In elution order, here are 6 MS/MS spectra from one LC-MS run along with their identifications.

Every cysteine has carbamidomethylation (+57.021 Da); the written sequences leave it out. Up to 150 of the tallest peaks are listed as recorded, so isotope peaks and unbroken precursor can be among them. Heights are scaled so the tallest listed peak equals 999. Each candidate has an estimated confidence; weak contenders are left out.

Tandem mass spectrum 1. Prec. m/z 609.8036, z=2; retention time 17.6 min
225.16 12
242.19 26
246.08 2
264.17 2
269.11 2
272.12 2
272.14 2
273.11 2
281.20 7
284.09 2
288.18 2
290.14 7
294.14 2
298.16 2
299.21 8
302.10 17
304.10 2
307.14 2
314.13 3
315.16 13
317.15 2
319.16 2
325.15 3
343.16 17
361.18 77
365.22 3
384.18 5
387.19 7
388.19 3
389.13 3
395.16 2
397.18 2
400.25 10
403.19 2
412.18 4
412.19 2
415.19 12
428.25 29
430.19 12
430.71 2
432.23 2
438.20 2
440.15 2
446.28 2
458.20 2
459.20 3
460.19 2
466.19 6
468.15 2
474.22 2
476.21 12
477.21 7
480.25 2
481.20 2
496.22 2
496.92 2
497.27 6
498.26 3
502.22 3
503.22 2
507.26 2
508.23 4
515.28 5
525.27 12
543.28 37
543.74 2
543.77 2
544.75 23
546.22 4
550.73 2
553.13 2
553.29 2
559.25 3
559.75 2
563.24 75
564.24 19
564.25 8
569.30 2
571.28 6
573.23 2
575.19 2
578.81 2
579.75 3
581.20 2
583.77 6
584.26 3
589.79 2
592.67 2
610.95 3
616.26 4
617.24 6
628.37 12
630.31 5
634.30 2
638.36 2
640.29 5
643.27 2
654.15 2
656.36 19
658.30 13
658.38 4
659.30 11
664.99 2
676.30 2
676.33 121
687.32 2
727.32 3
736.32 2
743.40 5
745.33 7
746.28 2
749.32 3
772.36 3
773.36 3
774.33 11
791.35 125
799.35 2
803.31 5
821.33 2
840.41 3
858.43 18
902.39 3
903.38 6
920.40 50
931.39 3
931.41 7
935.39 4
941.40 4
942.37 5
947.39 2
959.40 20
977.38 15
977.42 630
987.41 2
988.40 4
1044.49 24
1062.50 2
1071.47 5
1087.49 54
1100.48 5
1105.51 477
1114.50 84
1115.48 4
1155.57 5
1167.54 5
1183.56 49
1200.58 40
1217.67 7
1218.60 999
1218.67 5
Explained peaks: y2 +DR at 290.14; y3 +A at 361.18; y4 +D at 476.21; y5 +S at 563.24; y6 +L at 676.33; y7 +D at 791.35; y8 +E at 920.40; y9 +G at 977.42; y10 +K at 1105.51; b2 +LK at 242.19; b3 +G at 299.21; b4 +E at 428.25; b5 +D at 543.28; b6 +L at 656.36; b7 +S at 743.40; b10 +DAD at 1044.49; y4-H2O at 458.20; y7-NH3 at 774.33; y8-H2O at 902.39; y9-H2O at 959.40; y10-NH3++ at 544.75; b2-NH3 at 225.16; b3-H2O at 281.20; b5-H2O at 525.27; b8-H2O at 840.41; a4 at 400.25; a5 at 515.28; a6 at 628.37; parent at 1218.60; int GED-H2O at 284.09; int GED at 302.10; int KGE at 315.16; int LSDA at 387.19; int SDAD at 389.13; int GEDL at 415.19; int KGED at 430.19; int LSDA M+1 at 388.19; y4 M+1 at 477.21; y5 M+1 at 564.24
Candidate: LKGEDLSDADR (0.99)

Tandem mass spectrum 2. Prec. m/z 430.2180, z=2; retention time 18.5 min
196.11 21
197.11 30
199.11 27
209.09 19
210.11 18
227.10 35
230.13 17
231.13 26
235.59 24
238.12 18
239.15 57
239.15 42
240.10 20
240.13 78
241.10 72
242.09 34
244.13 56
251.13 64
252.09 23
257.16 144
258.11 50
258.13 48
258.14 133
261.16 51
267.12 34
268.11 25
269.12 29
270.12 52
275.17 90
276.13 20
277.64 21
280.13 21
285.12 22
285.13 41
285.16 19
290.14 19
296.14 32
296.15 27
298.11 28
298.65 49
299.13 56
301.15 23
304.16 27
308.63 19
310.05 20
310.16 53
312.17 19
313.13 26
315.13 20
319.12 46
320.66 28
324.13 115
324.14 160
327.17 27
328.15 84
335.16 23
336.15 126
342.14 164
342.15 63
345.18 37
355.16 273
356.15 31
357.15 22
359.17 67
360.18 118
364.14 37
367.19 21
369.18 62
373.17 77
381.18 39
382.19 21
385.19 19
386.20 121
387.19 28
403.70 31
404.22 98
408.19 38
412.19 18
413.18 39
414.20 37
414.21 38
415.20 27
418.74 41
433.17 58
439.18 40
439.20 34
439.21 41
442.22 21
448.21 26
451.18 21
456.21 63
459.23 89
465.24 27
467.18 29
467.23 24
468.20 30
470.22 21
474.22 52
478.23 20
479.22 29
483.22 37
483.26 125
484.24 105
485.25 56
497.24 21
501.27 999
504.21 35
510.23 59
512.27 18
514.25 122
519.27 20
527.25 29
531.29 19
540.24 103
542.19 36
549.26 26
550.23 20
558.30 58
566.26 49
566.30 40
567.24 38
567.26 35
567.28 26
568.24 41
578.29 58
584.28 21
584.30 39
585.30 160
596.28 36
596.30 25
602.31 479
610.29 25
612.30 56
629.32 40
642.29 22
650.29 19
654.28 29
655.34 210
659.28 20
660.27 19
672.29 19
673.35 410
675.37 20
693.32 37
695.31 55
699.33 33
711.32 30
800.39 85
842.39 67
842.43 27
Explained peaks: y2 +QK at 275.17; y3 +E at 404.22; y4 +P at 501.27; y4++ at 251.13; y5 +T at 602.31; y6 +A at 673.35; b2 +WA at 258.13; b3 +T at 359.17; y2-H2O at 257.16; y2-NH3 at 258.14; y3-H2O at 386.20; y3-NH3 at 387.19; y4-H2O at 483.26; y4-NH3 at 484.24; y5-H2O at 584.30; y5-NH3 at 585.30; y6-H2O at 655.34; b5-H2O at 567.24; b6-H2O at 695.31; a2 at 230.13; int TP at 199.11; int PE at 227.10; int EQ-H2O at 240.10; int EQ at 258.11; int TPE at 328.15; int PEQ at 355.16; int TPEQ at 456.21
Candidate: WATPEQK (0.99)

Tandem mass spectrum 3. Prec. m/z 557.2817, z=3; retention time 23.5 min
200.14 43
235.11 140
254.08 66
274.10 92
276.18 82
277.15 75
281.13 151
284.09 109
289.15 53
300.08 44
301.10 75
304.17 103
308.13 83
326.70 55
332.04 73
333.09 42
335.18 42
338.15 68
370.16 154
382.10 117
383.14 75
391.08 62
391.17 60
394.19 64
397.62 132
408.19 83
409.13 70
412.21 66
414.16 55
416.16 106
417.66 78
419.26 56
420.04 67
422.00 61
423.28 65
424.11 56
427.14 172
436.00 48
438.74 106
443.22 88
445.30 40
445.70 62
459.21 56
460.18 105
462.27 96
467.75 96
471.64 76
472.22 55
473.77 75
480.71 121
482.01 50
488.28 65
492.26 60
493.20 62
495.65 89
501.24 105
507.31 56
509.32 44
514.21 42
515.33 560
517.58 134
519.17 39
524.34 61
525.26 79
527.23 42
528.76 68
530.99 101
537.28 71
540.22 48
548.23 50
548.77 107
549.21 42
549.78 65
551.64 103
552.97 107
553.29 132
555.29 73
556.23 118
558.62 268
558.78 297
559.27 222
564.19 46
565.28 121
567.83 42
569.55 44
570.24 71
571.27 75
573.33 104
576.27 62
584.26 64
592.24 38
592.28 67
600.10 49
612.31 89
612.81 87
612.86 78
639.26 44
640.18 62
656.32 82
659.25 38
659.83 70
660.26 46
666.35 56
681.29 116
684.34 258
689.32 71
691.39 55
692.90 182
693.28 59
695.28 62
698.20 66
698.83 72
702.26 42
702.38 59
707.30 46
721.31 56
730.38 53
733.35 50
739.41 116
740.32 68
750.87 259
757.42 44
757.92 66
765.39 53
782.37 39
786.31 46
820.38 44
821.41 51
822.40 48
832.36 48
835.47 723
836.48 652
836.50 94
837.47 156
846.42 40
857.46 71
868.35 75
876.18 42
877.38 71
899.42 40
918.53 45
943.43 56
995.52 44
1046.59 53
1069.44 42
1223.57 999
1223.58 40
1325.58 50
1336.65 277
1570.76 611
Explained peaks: y5 at 555.29; y6 +E at 684.34; y7 +H at 821.41; y8++ +L at 467.75; y9++ +D at 525.26; y11 +SS at 1223.57; y12 +L at 1336.65; y14 +AY at 1570.76; y5-H2O at 537.28; y12-H2O++ at 659.83
Candidate: VAYLSSDLHEHATAR (0.99)

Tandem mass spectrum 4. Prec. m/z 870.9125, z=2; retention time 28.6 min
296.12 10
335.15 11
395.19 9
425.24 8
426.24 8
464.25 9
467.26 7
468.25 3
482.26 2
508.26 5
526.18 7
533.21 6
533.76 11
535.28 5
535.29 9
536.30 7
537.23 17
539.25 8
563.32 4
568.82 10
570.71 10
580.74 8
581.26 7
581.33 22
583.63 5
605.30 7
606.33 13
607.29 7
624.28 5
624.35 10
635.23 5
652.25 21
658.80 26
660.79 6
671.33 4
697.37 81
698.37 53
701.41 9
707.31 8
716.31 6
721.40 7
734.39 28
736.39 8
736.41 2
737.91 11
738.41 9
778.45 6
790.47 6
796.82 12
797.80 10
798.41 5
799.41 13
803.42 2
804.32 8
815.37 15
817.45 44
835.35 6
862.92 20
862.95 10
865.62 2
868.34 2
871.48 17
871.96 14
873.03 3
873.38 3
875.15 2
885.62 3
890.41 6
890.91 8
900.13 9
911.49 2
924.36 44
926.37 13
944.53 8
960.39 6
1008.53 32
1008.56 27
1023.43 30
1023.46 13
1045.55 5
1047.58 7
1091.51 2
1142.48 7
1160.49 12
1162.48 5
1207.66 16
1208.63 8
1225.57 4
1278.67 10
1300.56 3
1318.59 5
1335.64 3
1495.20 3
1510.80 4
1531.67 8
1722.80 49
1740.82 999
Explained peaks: y2 +CR at 335.15; y4 +MA at 537.23; y5 +D at 652.25; y8 +GQS at 924.36; y9 +V at 1023.43; y10 +H at 1160.49; y10++ at 580.74; y12++ +GV at 658.80; y13++ +D at 716.31; b4 at 425.24; b5 +G at 482.26; b6 +V at 581.33; b8 +HV at 817.45; b13 at 1335.64; y5-NH3 at 635.23; y10-H2O at 1142.48; y13-H2O++ at 707.31; b5-H2O at 464.25; b6-H2O at 563.32; b13-NH3 at 1318.59; parent at 1740.82
Candidate: LPVDGVHVGQSDMACR (0.90)

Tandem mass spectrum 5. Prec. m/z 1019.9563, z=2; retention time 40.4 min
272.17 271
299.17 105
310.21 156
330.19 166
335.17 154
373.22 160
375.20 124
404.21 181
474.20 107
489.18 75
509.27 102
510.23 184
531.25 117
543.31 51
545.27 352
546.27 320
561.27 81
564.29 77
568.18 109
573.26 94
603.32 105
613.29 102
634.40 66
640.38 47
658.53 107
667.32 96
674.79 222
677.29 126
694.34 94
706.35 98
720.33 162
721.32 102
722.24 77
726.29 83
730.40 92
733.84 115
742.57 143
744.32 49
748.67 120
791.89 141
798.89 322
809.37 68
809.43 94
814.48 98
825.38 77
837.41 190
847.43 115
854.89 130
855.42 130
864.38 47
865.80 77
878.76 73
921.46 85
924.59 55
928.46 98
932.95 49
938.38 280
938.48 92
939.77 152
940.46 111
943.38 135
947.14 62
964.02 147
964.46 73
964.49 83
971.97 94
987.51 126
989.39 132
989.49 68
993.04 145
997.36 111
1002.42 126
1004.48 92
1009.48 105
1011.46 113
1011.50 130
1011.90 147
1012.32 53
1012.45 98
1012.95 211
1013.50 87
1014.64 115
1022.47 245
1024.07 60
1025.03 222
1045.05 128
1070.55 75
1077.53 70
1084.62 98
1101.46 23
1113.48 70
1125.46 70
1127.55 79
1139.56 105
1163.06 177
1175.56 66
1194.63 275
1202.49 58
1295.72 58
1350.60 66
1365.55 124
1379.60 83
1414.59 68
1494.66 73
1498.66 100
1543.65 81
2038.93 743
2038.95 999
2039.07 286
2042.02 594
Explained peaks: y5 at 545.27; y8 +DYD at 938.38; y9 +Y at 1101.46; y10 +T at 1202.49; y11 +Y at 1365.55; b4 at 299.17; b6 +FD at 561.27; b8 +LY at 837.41; b9 +T at 938.48; b12 +YDY at 1379.60; b13 +D at 1494.66
Candidate: AGVAFDLYTYDYDPGSER (0.90)

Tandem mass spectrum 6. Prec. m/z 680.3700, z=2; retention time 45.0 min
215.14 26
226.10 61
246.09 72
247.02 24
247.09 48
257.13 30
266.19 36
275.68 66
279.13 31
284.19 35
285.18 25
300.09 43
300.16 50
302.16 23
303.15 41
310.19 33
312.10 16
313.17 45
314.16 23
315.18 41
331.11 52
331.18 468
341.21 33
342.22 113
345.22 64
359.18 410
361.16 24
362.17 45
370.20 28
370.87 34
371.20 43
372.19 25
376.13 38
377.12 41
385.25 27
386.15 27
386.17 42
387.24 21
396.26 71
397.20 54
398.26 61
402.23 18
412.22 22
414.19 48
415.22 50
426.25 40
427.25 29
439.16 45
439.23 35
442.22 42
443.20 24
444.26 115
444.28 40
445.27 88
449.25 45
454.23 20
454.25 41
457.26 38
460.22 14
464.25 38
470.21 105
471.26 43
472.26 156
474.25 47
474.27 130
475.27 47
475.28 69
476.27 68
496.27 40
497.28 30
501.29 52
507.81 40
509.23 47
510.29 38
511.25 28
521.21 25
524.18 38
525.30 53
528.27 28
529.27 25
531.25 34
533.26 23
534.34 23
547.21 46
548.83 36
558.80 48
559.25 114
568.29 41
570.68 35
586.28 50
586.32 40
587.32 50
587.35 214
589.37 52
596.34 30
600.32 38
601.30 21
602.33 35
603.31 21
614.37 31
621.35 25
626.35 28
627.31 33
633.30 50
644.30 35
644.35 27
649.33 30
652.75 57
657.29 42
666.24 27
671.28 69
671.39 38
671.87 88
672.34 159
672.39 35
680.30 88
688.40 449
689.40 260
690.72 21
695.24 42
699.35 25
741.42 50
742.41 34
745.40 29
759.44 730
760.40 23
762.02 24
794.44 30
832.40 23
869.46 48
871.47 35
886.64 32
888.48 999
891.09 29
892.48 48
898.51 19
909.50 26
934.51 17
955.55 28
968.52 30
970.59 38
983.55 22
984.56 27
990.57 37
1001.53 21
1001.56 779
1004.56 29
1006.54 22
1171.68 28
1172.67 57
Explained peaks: y3 +AVR at 345.22; y4 +E at 474.27; y5 +L at 587.35; y6 +T at 688.40; y7 +A at 759.44; y8 +E at 888.48; y9 +I at 1001.56; y9++ at 501.29; y11 +GL at 1171.68; b3 +GMG at 246.09; b4 +L at 359.18; b5 +I at 472.26; b6 +E at 601.30; b7 +A at 672.34; y7-H2O at 741.42; y7-NH3 at 742.41; y8-NH3 at 871.47; y9-H2O at 983.55; y9-NH3 at 984.56; y10-H2O++ at 548.83; b5-H2O at 454.25; a4 at 331.18; a5 at 444.26; int GLI at 284.19; int EAV at 300.16; int IEAT at 415.22; y4 M+1 at 475.27; y6 M+1 at 689.40
Candidate: GMGLIEATLEAVR (0.99)

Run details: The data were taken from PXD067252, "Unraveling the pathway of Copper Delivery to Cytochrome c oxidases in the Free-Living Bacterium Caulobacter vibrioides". The material is from Caulobacter vibrioides NA1000. Recorded for this sample: strain: NA1000; material: whole cells. Peptides were generated by digestion with trypsin. Instrument: timsTOF Pro.